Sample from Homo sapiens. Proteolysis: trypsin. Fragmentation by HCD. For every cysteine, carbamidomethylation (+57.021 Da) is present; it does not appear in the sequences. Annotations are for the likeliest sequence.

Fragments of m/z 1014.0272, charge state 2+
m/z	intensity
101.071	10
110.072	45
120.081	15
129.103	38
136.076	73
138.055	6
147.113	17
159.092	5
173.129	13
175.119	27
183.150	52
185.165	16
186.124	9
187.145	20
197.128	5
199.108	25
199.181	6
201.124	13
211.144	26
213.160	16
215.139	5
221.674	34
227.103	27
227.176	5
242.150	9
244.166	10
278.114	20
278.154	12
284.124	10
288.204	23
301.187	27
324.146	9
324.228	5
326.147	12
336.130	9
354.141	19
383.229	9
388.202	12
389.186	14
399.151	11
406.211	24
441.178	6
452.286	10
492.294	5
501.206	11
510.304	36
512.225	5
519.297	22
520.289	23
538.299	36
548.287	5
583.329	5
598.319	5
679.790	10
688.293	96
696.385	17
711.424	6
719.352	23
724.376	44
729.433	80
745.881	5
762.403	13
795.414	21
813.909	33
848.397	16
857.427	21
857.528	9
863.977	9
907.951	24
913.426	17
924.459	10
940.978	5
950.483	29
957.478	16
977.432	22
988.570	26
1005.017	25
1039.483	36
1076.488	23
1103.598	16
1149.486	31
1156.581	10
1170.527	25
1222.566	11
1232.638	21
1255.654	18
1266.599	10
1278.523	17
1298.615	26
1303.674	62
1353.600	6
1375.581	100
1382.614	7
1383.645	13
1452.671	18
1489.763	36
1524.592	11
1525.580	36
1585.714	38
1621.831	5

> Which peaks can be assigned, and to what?
147.113 is y1+ +K; 278.154 is y2+ +M; 406.211 is y3+ +Q; 519.297 is y4+ +L; 729.433 is y6+ +PL; 857.528 is y7+ +K; 988.570 is y8+ +M; 1103.598 is y9+ +D; 1232.638 is y10+ +E; 1303.674 is y11+ +A; 1489.763 is y12+ +W; 813.909 is y13++ +H; 857.427 is y14++ +S; 907.951 is y15++ +T; 213.160 is b2+ +VI; 538.299 is b5+ +TSH; 724.376 is b6+ +W; 795.414 is b7+ +A; 924.459 is b8+ +E; 1039.483 is b9+ +D; 1170.527 is b10+ +M; 1298.615 is b11+ +K; 1621.831 is b14+ +PLL; 940.978 is b16++ +QM; 129.103 is y1-H2O+; 388.202 is y3-H2O+; 389.186 is y3-NH3+; 383.229 is b4-H2O+; 520.289 is b5-H2O+; 745.881 is b13-H2O++; 185.165 is a2+; 510.304 is a5+; 696.385 is a6+; 1005.017 is precursor-H2O++; 324.228 is int. PLL; 326.147 is int. TSH; 452.286 is int. PLLQ; 512.225 is int. TSHW; 583.329 is int. PLLQM; 101.071 is immonium Q; 110.072 is immonium H; 159.092 is immonium W

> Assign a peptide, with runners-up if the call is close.
VITSHWAEDMKPLLQMK
Probability correct: 99%